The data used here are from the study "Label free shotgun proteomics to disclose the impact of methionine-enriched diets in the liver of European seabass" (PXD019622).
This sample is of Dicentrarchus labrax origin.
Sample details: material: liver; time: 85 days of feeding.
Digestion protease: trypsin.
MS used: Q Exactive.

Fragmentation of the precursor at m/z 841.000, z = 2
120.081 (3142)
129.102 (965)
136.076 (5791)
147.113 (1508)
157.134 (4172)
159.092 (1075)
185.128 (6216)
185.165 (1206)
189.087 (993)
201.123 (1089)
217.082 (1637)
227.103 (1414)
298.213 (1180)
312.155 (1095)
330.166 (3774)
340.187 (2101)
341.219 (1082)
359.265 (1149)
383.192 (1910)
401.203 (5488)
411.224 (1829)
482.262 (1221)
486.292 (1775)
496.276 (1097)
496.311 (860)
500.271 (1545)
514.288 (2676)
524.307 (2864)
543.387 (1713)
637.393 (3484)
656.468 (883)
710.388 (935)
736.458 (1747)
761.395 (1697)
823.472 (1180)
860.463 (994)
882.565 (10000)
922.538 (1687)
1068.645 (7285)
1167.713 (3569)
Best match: ALTDIVWPEIALLVK
Estimated confidence: very strong, 99%
Chemical formula: C81H133N17O21 | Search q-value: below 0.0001 | Protein match: Bifunctional coenzyme A synthase (COASY, E6ZHF6) | Residues: 435-449 | Taxon: Dicentrarchus labrax | Order taken from the database: A1-L2, T3-D4, P8-E9, A11-L12, L13-V14
Peak annotations: {"882.565": "y8", "1068.645": "y9", "185.128": "b2", "401.203": "b4", "157.134": "a2", "330.166": "int(LTD)", "1167.713": "y10", "637.393": "int(PEIALL)", "524.307": "int(PEIAL)", "514.288": "b5", "340.187": "int(PEI)", "383.192": "b4-H2O", "411.224": "int(PEIA)", "486.292": "a5", "543.387": "y5", "217.082": "int(TD)", "147.113": "y1", "227.103": "int(PE)", "298.213": "int(IAL)", "359.265": "y3", "496.276": "b5-H2O", "312.155": "int(LTD-H2O)", "159.092": "immonium W", "189.087": "int(TD-CO)", "129.102": "y1-H2O", "656.468": "y6"}